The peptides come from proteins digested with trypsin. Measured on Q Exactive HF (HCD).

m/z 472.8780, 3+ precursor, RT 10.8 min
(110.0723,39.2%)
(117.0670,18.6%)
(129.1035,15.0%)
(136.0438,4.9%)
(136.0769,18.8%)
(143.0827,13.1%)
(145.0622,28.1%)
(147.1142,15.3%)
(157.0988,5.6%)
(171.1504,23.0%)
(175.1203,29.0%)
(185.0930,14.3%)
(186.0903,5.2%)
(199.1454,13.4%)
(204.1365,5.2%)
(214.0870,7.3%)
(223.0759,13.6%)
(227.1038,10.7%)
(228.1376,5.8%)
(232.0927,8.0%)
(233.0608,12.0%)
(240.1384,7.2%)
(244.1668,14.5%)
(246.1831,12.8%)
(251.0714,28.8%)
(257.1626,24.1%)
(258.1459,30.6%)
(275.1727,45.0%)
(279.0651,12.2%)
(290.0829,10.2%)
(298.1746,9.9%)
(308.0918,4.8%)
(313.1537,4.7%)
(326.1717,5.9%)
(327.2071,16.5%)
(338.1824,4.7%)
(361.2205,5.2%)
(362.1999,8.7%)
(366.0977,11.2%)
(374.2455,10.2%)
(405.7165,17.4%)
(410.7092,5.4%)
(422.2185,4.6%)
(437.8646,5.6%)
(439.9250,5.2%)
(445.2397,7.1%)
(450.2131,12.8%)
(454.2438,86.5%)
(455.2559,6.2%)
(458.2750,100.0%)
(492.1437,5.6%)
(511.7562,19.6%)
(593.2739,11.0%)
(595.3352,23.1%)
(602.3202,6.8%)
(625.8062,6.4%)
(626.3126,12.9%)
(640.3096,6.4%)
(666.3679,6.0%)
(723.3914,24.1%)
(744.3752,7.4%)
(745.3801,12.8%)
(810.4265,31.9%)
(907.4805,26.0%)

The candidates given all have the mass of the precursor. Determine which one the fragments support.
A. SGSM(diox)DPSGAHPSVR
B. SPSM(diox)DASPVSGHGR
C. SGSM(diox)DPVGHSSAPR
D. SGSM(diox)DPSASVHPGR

Final answer: A, SGSM(diox)DPSGAHPSVR.

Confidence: high
What each peak is: {"110.0723": "imm H", "117.0670": "a2", "145.0622": "b2", "157.0988": "int PS-CO", "175.1203": "y1", "185.0930": "int PS", "214.0870": "b3-H2O", "223.0759": "int SM(diox)-CO", "232.0927": "b3", "233.0608": "int SM(diox)-H2O", "251.0714": "int SM(diox)", "257.1626": "y2-NH3", "279.0651": "int M(diox)D", "290.0829": "int GSM(diox)-H2O", "298.1746": "y5++", "308.0918": "int GSM(diox)", "313.1537": "int PSGA", "361.2205": "y3", "362.1999": "y7++", "366.0977": "int SM(diox)D", "405.7165": "y8++", "445.2397": "y9-H2O++", "450.2131": "int PSGAH", "454.2438": "y9++", "458.2750": "y4", "492.1437": "b5-H2O", "511.7562": "y10++", "593.2739": "y11++", "595.3352": "y5", "666.3679": "y6", "723.3914": "y7", "810.4265": "y8", "907.4805": "y9"}